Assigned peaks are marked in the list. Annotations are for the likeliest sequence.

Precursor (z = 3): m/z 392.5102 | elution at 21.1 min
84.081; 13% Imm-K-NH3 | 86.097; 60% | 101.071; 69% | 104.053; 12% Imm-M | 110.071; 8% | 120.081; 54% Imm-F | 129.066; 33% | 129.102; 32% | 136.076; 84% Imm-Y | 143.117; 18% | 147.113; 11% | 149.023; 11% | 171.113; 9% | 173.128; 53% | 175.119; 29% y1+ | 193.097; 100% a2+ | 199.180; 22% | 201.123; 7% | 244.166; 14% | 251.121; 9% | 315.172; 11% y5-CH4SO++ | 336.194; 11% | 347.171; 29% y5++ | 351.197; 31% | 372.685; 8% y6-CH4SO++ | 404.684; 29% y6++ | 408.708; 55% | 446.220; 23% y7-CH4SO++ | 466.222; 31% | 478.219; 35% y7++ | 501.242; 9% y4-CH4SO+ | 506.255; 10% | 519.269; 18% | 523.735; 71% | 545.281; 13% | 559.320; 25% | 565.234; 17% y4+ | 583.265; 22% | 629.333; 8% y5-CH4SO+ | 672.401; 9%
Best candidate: GYFDKEM(ox)NR, 99%
Mods: oxidation on M7; Molecular formula: C50H74N14O17S; Precursor error: +0.9 ppm; Share of listed intensity explained: 41%; Cleavages seen: 5 of 8; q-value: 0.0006; Protein: Plectin (PLEC, A0A3Q1MRS3); Residues: 3657-3665; Taxon: Bos taurus; Observed mass: 1174.509 Da

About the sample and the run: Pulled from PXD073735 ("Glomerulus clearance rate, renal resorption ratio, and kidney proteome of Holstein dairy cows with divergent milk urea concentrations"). Sample from Bos taurus. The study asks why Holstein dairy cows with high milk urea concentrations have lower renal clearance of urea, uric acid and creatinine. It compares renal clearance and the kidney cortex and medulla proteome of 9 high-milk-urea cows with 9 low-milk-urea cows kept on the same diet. Experimental condition: strain: German Holstein; material: kidney cortex and medulla; medium: total mixed ration, 15% crude protein. Protease used: trypsin. Spectrometer: Q Exactive HF.